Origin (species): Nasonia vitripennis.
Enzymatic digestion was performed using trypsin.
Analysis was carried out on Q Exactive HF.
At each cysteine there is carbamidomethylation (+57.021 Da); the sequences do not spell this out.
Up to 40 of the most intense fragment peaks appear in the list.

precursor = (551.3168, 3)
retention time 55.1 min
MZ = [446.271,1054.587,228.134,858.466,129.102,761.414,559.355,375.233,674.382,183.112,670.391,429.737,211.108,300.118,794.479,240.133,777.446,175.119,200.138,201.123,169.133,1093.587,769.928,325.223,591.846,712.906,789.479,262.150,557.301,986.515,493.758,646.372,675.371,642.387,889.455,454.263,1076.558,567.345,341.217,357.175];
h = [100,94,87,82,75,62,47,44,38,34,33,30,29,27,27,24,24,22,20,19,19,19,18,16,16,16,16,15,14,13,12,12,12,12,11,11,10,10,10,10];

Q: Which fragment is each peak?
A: 175.119 is y1, 183.112 is internal-IS-H2O, 200.138 is a2, 201.123 is internal-IS, 211.108 is b2-NH3, 228.134 is b2, 262.150 is y2, 300.118 is internal-PSD, 325.223 is internal-KPV, 341.217 is b3, 357.175 is internal-NLE, 375.233 is y3, 429.737 is y8++, 446.271 is y4, 454.263 is internal-EKPV, 559.355 is y5, 591.846 is y11++, 674.382 is y6, 712.906 is y13++, 761.414 is y7, 769.928 is y14++, 777.446 is b7-NH3, 794.479 is b7, 858.466 is y8, 1054.587 is y10, 1076.558 is b10-NH3, 1093.587 is b10

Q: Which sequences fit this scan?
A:
1. LNLEKPVPSDIAISR 0.99